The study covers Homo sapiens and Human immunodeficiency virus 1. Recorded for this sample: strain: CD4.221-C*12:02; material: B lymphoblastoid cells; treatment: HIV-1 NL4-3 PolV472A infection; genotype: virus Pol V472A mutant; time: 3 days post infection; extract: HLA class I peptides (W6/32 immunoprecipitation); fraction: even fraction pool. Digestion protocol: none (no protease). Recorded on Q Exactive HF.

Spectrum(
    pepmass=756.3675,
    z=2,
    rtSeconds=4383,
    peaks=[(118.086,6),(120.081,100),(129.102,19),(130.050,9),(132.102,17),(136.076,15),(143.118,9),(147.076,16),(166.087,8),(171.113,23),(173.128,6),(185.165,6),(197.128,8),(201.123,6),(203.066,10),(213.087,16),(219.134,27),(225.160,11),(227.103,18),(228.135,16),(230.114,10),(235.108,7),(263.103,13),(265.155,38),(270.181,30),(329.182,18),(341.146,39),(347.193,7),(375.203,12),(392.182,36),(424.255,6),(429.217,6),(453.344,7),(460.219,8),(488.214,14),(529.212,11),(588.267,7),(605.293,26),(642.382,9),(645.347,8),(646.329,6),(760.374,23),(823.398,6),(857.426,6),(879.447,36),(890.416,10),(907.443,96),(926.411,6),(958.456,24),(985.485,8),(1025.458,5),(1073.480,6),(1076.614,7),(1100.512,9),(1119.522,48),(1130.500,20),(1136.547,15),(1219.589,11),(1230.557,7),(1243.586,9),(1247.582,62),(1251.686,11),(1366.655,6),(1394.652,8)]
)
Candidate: FDLNRNFPDQFV (prob. 99%)
Theoretical neutral mass: 1510.7205 Da; Precursor mass error: -0.0 ppm; Share of listed intensity explained: 56%; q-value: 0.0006; Organism: Homo sapiens
Identified fragments: y1 +V = 118.086 | y2 +F = 265.155 | y5 +PDQ = 605.293 | y9 = 1136.547 | b2 +FD = 263.103 | b5 +LNR = 646.329 | b6 +N = 760.374 | b7 +F = 907.443 | b9 +PD = 1119.522 | b10 +Q = 1247.582 | b11 +F = 1394.652 | y3-H2O = 375.203 | y5-NH3 = 588.267 | b7-NH3 = 890.416 | b10-NH3 = 1230.557 | a2 = 235.108 | a7 = 879.447 | a10 = 1219.589 | a11 = 1366.655 | internal PD = 213.087 | internal LN = 228.135 | internal PDQ = 341.146 | internal FPDQ = 488.214 | immonium F = 120.081